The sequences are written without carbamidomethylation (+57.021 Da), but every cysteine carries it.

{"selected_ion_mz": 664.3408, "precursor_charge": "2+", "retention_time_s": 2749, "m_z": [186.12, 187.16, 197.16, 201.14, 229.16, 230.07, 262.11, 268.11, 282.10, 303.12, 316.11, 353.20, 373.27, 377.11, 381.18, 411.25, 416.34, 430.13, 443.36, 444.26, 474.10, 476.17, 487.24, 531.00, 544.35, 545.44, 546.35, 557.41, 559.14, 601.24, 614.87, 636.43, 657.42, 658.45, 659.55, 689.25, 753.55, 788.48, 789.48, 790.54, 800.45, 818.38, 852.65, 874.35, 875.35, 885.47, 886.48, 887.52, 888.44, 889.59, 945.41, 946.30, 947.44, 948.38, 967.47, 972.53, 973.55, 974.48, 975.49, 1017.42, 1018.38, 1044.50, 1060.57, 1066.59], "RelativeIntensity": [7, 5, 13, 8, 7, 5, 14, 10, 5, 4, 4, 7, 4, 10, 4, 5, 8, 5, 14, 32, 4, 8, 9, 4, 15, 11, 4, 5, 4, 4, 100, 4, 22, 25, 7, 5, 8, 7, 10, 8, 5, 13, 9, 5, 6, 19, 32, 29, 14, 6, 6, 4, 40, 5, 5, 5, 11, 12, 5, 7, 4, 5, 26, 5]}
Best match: VPAIEENVVDDK (99%)
Theoretical neutral mass: 1326.6667 Da | Error: +0.3 ppm | Explained intensity: 36% | Backbone bonds with an ion: 8 of 11 | From protein: CREB-regulated transcription coactivator 2 (Crtc2, Q3U182) | Position in protein: 214-225 | Protein's organism: Mus musculus
Peak annotations: {"y2": 262.11, "y3": 377.11, "y4": 476.17, "y7": 818.38, "y8": 947.44, "y9": 1060.57, "y11(2+)": 614.87, "b2": 197.16, "b3": 268.11, "b4": 381.18, "b10": 1066.59, "y7-H2O": 800.45, "a4": 353.20, "y8 13C": 948.38}

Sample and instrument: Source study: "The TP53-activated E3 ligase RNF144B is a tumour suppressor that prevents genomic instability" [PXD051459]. Sampled organism(s): Mus musculus. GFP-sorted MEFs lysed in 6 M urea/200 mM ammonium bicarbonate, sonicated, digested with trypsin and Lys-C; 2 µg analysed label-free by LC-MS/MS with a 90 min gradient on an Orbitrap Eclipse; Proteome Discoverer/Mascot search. The sample: material: oncogene-expressing (E1A, HRas G12V) mouse embryonic fibroblasts; genotype: control shRNA (Renilla); medium: DMEM with 10% FBS. Enzyme used for proteolysis: trypsin. Acquired on Orbitrap Eclipse with HCD. Fragment tolerance: 0.5 m/z.